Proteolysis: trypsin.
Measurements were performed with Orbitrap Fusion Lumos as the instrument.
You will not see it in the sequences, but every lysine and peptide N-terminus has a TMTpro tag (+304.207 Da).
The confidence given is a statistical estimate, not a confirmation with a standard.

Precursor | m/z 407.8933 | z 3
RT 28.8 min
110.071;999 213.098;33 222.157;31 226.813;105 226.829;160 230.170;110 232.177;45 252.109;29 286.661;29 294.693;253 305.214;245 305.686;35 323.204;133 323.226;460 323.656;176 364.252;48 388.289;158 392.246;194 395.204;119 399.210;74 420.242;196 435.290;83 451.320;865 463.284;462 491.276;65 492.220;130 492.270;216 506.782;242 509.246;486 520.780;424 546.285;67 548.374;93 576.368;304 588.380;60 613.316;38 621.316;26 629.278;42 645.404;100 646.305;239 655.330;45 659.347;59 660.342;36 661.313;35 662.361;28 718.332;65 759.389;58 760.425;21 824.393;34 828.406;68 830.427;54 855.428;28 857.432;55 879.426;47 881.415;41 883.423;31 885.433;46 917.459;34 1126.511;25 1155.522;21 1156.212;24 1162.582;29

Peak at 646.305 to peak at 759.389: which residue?
Delta = 113.084; match: leucine or isoleucine (L/I) (residue mass 113.084).

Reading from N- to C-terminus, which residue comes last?
That is arginine (R).

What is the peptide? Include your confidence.
SALHNGYR
Match probability: 99%

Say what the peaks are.
imm H 110.07
internal HN 252.11
whole tag 305.21
y_5(2+) 323.66
a_1 364.25
b_1 392.25
y_3 395.20
a_2 435.29
b_2 463.28
y_4-NH3 492.22
y_4 509.25
a_3 548.37
b_3 576.37
y_5-NH3 629.28
y_5 646.31
y_6 759.39
y_7 830.43

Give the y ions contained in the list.
y3, y4, y5, y6 and y7.

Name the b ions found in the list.
b1, b2 and b3.

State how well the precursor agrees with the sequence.
From the calculated m/z, 407.8935, an error of -0.5 ppm follows.